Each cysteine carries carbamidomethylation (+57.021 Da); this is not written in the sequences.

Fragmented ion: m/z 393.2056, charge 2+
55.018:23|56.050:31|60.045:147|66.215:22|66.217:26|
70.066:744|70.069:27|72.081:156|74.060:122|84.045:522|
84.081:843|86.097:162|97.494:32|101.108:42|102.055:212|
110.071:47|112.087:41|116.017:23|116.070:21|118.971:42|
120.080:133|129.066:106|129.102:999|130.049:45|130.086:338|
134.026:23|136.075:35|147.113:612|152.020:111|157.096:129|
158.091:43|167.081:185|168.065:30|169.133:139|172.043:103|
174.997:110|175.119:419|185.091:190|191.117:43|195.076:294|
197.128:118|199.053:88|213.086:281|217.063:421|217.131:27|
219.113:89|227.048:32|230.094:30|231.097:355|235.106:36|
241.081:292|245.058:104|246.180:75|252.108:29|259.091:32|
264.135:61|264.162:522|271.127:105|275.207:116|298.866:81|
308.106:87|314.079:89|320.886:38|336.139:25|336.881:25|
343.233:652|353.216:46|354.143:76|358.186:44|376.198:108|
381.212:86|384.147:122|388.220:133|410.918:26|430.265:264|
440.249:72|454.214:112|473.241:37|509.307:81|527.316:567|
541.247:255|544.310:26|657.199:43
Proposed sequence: EEPSPVK [99%]
Modified residues: none | Theoretical neutral mass: 784.3967 Da | Intensity explained: 57% | Precursor neutral mass: 784.397 Da
Explained peaks: y_1 = 147.11, y_2 = 246.18, y_3 = 343.23, y_4 = 430.27, y_5 = 527.32, y_5++ = 264.16, b_2 = 259.09, y_1-H2O = 129.10, y_1-NH3 = 130.09, y_5-H2O = 509.31, b_2-H2O = 241.08, a_1 = 102.06, a_2 = 231.10, int(PSPV) = 381.21, immonium S = 60.05, immonium P = 70.07, immonium V = 72.08, immonium E-H2O = 84.05, immonium K-NH3 = 84.08, immonium K = 101.11

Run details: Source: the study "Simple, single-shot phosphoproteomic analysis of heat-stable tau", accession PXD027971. Species listed for the study: Macaca mulatta and Rattus norvegicus. Experimental condition: material: dorsolateral prefrontal cortex; time: 28.6 years of age; age group: aged; extract: heat-stable fraction, total lysate (unenriched). The protease here was trypsin. Mass spectrometer: Q Exactive.